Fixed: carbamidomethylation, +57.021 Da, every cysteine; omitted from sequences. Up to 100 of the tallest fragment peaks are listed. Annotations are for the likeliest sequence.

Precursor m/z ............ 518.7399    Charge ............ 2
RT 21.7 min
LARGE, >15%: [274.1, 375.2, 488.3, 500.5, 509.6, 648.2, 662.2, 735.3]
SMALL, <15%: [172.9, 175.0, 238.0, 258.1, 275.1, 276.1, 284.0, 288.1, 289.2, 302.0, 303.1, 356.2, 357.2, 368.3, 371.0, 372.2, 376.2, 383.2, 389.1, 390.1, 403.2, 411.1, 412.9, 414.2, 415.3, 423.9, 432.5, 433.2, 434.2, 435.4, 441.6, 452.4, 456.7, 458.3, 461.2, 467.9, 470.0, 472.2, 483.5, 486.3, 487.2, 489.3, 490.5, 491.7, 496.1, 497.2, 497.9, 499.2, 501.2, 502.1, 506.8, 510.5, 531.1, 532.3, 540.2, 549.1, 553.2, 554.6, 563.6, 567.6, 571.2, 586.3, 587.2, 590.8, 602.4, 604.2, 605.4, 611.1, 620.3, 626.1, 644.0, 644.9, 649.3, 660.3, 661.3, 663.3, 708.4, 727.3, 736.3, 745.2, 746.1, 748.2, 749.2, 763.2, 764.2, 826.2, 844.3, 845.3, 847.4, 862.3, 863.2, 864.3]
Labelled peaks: 175.0 -> y1; 274.1 -> y2; 375.2 -> y3; 488.3 -> y4; 648.2 -> y5; 735.3 -> y6; 864.3 -> y7; 432.5 -> y7^2+; 172.9 -> b2; 302.0 -> b3; 389.1 -> b4; 549.1 -> b5; 662.2 -> b6; 763.2 -> b7; 862.3 -> b8; 357.2 -> y3-H2O; 847.4 -> y7-NH3; 284.0 -> b3-H2O; 371.0 -> b4-H2O; 531.1 -> b5-H2O; 745.2 -> b7-H2O; 844.3 -> b8-H2O; 509.6 -> precursor-H2O^2+; 376.2 -> y3 iso1; 390.1 -> b4 iso1; 489.3 -> y4 iso1; 649.3 -> y5 iso1; 663.3 -> b6 iso1; 736.3 -> y6 iso1; 746.1 -> b7-H2O iso1; 764.2 -> b7 iso1; 845.3 -> b8-H2O iso1; 863.2 -> b8 iso1
Proposed sequence: DGESCLTVR
Reliability: 0.99
Monoisotopic mass: 1035.4655 Da; Intensity explained: 65%; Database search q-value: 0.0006; Protein: Prostate and testis expressed 7 (Pate7, E9Q4V7); Protein positions: 45-53; Protein's organism: Mus musculus; Stretches of unproven order: D1-G2

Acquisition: Sample species: Mus musculus. Seminal vesicles lysed in 8 M urea/ammonium bicarbonate, reduced, alkylated, trypsin digested; nanoLC (EASY-Spray PepMap C18, 2 h gradient) DDA on LTQ Orbitrap Velos Pro, CID MS/MS in ion trap; label-free quantification. Sample conditions: strain: CD-1; material: seminal vesicle; health: orchidectomized; treatment: vehicle (corn oil); time: 5 days daily injection, 24 h after last dose. Digest: trypsin. The spectra were recorded on LTQ Orbitrap Velos. Fragment m/z values are accurate only to about 0.5.